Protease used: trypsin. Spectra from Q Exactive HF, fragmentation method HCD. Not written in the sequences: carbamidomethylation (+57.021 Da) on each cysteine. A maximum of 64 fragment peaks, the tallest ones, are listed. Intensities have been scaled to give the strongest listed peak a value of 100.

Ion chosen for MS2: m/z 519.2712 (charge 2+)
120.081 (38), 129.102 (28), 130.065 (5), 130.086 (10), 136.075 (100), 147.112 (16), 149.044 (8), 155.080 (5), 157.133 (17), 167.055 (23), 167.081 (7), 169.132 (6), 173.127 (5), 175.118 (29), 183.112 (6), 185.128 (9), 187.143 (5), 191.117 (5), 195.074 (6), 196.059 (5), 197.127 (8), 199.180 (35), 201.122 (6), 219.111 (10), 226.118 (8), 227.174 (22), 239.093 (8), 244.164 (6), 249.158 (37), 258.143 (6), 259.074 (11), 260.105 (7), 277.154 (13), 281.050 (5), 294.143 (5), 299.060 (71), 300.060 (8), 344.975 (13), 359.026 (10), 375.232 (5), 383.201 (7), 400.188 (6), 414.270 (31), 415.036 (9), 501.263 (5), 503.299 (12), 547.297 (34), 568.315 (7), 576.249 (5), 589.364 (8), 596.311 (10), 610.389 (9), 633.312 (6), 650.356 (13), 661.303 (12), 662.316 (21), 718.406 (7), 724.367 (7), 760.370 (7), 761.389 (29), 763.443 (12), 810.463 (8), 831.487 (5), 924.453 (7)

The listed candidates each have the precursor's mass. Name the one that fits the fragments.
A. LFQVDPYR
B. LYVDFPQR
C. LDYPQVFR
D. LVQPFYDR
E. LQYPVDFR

B, which is LYVDFPQR.

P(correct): 0.99
Identified fragments:
* 136.075 = imm Y
* 120.081 = imm F
* 249.158 = a(2)
* 547.297 = y(4)
* 175.118 = y(1)
* 761.389 = y(6)
* 662.316 = y(5)
* 277.154 = b(2)
* 383.201 = y(3)-NH3
* 924.453 = y(7)